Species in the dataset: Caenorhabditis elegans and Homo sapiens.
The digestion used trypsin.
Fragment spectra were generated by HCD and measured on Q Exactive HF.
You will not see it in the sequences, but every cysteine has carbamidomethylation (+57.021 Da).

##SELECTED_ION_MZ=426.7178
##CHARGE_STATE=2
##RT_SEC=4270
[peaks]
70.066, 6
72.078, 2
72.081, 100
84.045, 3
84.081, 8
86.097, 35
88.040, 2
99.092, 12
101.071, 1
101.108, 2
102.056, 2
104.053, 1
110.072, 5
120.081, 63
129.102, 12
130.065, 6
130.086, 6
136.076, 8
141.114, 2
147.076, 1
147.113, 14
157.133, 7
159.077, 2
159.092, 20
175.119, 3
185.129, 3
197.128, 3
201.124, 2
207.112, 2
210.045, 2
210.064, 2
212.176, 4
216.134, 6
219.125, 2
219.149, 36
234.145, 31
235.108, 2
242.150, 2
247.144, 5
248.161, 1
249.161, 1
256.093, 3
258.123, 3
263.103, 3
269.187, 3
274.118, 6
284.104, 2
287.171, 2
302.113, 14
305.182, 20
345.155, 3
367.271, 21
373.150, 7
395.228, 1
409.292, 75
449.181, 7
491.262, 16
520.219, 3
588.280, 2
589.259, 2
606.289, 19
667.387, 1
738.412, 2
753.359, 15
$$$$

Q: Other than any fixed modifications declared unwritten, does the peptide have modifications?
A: No modifications to list.

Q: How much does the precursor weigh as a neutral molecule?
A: By the relation M = (m/z − 1.00728) × 2, M is 851.421 Da.

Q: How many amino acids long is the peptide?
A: Residues: 7.

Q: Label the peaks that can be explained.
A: 147.113 [y1]; 234.145 [y2]; 305.182 [y3]; 491.262 [y4]; 606.289 [y5]; 753.359 [y6]; 247.144 [b2]; 129.102 [y1-H2O]; 130.086 [y1-NH3]; 216.134 [y2-H2O]; 287.171 [y3-H2O]; 588.280 [y5-H2O]; 589.259 [y5-NH3]; 219.149 [a2]; 159.077 [int AS]; 235.108 [int FD-CO]; 258.123 [int WA]; 263.103 [int FD]; 274.118 [int DW-CO]; 302.113 [int DW]; 345.155 [int WAS]; 373.150 [int DWA]; 449.181 [int FDW]; 520.219 [int FDWA]; 72.081 [Imm-V]; 84.081 [Imm-K-NH3]; 88.040 [Imm-D]; 101.108 [Imm-K]; 120.081 [Imm-F]; 159.092 [Imm-W]

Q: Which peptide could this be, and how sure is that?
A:
  VFDWASK | 99%

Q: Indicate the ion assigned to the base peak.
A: That peak, m/z 72.081, is Imm-V: the immonium ion of valine.